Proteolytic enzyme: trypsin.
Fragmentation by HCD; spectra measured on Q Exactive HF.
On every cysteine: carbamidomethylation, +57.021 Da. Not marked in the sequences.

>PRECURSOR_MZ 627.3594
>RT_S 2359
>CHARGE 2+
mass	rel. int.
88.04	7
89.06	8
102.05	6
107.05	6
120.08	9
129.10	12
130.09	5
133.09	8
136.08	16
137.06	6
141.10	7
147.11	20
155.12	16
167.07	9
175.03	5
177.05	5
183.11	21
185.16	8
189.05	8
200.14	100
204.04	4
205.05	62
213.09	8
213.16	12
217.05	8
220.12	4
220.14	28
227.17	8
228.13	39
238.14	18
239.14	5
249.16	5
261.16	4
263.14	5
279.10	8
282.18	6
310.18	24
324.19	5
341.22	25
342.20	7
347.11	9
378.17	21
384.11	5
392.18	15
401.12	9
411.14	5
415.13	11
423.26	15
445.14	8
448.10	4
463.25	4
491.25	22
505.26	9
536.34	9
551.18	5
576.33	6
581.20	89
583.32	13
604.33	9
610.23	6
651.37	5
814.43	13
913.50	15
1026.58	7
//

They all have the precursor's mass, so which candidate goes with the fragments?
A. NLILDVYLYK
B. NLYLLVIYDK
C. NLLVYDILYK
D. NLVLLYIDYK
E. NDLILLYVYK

C, which is NLLVYDILYK. The b and y ion matches total 7 for A, 3 for B, 10 for C, 5 for D and 2 for E.

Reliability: 99%
Annotated peaks: 147.11 y1, 310.18 y2, 423.26 y3, 536.34 y4, 651.37 y5, 814.43 y6, 913.50 y7, 1026.58 y8, 228.13 b2, 341.22 b3, 129.10 y1-H2O, 130.09 y1-NH3, 324.19 b3-NH3, 200.14 a2, 342.20 int(DIL), 378.17 int(VYD), 392.18 int(YDI), 491.25 int(LVYD), 505.26 int(YDIL), 88.04 imm D, 136.08 imm Y